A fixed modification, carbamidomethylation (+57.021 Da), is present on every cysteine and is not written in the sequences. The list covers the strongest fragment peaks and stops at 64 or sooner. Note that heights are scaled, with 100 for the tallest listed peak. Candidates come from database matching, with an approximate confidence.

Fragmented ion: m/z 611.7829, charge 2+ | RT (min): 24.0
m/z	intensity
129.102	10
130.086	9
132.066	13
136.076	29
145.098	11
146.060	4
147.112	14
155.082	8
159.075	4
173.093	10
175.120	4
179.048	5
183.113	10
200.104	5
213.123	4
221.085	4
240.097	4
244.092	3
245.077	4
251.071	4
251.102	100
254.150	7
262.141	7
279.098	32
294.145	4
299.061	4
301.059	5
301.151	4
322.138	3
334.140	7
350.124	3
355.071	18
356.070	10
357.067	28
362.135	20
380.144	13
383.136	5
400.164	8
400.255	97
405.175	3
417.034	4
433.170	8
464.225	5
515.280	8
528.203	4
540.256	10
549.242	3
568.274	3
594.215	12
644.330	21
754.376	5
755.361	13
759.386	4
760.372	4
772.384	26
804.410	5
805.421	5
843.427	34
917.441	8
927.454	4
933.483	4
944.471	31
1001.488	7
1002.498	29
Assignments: y1-H2O (129.10), y1-NH3 (130.09), imm. Y (136.08), internal TA-CO (145.10), y1 (147.11), internal PG (155.08), internal TA (173.09), internal AQ (200.10), internal ED (245.08), a2 (251.10), internal PGV (254.15), b2 (279.10), internal TAQ (301.15), b3-H2O (362.14), b3 (380.14), y4 (400.26), b4-H2O (433.17), y9-NH3^2 (464.23), y5 (515.28), y6 (644.33), y7-H2O (754.38), y7-NH3 (755.36), y7 (772.38), y8 (843.43), y9-NH3 (927.45), y9 (944.47)
What it could be:
- DYTAQEDPGVK (0.99)
Precursor mass error: -0.1 ppm
Intensity explained: 66%
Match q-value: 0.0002
Source protein: Transaldolase (AO090020000520, Q2U426)
Organism: Aspergillus oryzae
Measured neutral mass: 1221.551 Da

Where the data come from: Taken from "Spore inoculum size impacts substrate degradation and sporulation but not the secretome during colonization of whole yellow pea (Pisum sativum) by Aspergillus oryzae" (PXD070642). The study covers Lathyrus oleraceus and Aspergillus oryzae RIB40. Sample conditions: material: aqueous extract of colonized pea; time: 7 days; medium: whole yellow pea (solid-state fermentation). Digestion: trypsin. Instrument for these spectra: Orbitrap Exploris 480.